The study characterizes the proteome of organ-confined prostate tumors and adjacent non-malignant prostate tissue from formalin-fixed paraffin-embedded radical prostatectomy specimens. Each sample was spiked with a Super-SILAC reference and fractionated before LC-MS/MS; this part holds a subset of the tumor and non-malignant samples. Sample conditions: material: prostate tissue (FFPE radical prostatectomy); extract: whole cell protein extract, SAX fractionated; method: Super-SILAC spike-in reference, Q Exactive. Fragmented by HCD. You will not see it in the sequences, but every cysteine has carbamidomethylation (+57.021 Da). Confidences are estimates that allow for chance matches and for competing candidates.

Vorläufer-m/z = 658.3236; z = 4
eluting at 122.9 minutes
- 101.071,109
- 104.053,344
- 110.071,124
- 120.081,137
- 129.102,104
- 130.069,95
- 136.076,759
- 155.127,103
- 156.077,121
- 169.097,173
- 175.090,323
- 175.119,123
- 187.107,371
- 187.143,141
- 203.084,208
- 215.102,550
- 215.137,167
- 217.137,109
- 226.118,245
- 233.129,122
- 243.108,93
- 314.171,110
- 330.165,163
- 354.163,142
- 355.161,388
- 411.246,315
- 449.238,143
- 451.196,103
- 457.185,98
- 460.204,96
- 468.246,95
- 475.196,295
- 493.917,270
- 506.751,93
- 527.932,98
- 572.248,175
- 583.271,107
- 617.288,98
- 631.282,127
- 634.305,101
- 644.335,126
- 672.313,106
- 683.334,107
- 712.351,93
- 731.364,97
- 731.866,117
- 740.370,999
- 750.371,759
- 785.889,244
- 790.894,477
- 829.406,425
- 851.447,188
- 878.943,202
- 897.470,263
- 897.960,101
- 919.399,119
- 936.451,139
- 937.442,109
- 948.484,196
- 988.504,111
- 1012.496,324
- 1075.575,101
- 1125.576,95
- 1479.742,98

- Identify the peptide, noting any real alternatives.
  MAGTNPYTTITPQEIN[Deamidated]GKWDHVR
Probability: 0.99

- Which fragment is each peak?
  175.119 → y1
411.246 → y3
712.351 → y5
897.470 → y7
449.238 → y7^2+
1012.496 → y8
506.751 → y8^2+
1125.576 → y9
1479.742 → y12
740.370 → y12^2+
493.917 → y12^3+
790.894 → y13^2+
897.960 → y15^2+
948.484 → y16^2+
203.084 → b2
475.196 → b5
572.248 → b6
683.334 → y11-NH3^2+
731.364 → y12-H2O^2+
457.185 → b5-H2O
919.399 → b9-H2O
175.090 → a2
187.143 → int. TI-CO
215.137 → int. TI
226.118 → int. PQ
355.161 → int. PQE
468.246 → int. PQEI
583.271 → int. PQEIN[Deamidated]
101.071 → immonium Q
104.053 → immonium M
110.071 → immonium H
136.076 → immonium Y
731.866 → y12-H2O^2+ isotope

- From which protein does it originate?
  Alpha-actinin-1 (ACTN1, P12814), residues 586 to 608.